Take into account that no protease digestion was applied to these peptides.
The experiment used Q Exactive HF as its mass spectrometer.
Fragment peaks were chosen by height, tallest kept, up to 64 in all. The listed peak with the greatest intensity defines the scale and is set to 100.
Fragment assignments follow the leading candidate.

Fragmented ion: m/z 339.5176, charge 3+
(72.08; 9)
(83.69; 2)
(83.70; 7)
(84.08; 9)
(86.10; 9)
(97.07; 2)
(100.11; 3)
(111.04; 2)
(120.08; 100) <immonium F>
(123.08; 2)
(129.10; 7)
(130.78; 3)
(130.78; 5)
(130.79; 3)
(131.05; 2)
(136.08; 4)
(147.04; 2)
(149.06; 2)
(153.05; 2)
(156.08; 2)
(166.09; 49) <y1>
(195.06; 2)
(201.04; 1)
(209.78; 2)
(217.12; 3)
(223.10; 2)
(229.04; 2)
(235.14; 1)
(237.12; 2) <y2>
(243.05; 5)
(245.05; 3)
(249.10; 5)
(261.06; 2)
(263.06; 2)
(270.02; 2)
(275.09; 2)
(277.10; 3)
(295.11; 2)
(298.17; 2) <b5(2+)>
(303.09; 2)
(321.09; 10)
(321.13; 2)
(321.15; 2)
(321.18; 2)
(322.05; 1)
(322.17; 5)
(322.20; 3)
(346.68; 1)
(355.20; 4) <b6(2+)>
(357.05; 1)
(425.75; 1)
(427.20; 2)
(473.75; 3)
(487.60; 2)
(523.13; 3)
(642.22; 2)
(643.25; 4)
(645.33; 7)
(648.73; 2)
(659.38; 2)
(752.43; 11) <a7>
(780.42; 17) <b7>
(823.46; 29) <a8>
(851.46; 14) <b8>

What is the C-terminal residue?
Residue: phenylalanine (F).

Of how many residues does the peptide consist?
A total of 9 residues.

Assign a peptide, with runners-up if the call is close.
APRNRNAAF [very high]

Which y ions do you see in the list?
y1 and y2.

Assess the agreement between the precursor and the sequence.
-0.2 ppm, based on a calculated m/z of 339.5177.

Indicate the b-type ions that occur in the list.
b5, b6, b7 and b8.

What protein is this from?
YTH domain-containing family protein 1 (YTHDF1, Q9BYJ9), residues 330 to 338.